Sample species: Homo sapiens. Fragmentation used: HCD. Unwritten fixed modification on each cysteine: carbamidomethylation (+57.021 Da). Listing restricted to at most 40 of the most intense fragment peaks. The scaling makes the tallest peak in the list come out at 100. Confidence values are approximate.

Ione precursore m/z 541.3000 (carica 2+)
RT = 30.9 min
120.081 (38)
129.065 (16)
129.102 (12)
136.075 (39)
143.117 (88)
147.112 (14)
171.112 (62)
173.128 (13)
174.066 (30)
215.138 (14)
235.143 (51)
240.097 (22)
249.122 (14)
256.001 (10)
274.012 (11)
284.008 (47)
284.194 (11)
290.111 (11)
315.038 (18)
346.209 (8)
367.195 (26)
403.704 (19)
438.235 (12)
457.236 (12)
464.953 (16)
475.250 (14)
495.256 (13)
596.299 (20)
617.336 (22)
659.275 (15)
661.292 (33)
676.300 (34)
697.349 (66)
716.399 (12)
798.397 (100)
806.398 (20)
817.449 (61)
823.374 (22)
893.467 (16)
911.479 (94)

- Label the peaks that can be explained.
  147.11 is y1, 367.20 is y3, 495.26 is y4, 596.30 is y5, 697.35 is y6, 798.40 is y7, 911.48 is y8, 171.11 is b2, 284.19 is b3, 129.10 is y1-H2O, 893.47 is y8-H2O, 143.12 is a2, 215.14 is internal LT, 136.08 is Y immonium

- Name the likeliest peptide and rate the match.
  AVLTTTQYGK
Estimated confidence: very likely, 90%
Next best: none in contention

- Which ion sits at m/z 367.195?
  For m/z 367.195, the assignment is y3: the last 3 residues (YGK), charge 1+.

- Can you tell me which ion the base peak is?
  m/z 798.397 is y7: the last 7 residues (TTTQYGK), charge 1+.

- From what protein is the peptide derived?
  FMR1-interacting protein NUFIP1 (NUFIP1, Q9UHK0), residues 268 to 277.